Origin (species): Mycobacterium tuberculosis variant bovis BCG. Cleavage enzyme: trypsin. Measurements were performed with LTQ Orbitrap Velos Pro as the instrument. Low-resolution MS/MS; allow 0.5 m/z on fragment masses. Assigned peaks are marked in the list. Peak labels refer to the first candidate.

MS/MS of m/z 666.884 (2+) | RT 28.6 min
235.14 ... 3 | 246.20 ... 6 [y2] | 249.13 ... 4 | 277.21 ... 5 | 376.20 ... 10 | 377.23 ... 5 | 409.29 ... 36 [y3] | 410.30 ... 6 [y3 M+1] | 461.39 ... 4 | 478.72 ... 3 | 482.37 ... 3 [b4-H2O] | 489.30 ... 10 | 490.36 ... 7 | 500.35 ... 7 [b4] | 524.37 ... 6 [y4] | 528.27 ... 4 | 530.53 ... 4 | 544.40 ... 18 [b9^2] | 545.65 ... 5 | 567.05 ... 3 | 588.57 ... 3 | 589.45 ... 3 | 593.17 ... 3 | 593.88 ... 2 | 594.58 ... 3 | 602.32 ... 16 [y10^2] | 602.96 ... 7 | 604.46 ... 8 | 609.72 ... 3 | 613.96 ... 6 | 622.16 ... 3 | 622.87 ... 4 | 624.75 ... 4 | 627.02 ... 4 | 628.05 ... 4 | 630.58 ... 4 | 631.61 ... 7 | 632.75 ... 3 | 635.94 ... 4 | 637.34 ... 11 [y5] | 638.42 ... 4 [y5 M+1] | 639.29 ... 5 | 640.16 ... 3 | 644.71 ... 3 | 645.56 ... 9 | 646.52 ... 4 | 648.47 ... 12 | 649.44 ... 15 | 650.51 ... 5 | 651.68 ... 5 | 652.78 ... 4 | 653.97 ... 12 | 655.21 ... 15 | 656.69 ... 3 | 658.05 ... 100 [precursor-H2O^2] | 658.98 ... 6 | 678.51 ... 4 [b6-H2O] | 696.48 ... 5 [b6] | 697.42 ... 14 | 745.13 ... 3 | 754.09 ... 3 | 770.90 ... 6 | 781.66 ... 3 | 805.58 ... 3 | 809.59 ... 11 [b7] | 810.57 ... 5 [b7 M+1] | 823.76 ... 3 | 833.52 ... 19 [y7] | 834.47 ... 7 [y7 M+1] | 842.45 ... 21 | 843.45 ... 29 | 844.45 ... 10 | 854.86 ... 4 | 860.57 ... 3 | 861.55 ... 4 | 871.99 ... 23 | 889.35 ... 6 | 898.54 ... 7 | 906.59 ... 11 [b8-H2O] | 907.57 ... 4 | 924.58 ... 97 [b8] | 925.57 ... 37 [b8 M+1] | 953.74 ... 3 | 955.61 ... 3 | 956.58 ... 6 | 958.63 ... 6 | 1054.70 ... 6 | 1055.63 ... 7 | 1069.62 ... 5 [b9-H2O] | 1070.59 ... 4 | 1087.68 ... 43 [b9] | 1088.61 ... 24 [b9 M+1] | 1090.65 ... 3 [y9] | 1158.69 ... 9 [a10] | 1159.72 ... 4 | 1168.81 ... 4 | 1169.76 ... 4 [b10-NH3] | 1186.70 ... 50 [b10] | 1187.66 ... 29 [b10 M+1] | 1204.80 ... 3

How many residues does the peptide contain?
It contains 11 residues.

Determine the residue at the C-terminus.
Lysine (K)

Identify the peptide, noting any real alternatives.
1. EITRPVLDYVK (99%)

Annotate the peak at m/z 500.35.
The ion b4 accounts for m/z 500.35: the first 4 residues (EITR), charge 1+.

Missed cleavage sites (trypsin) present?
No.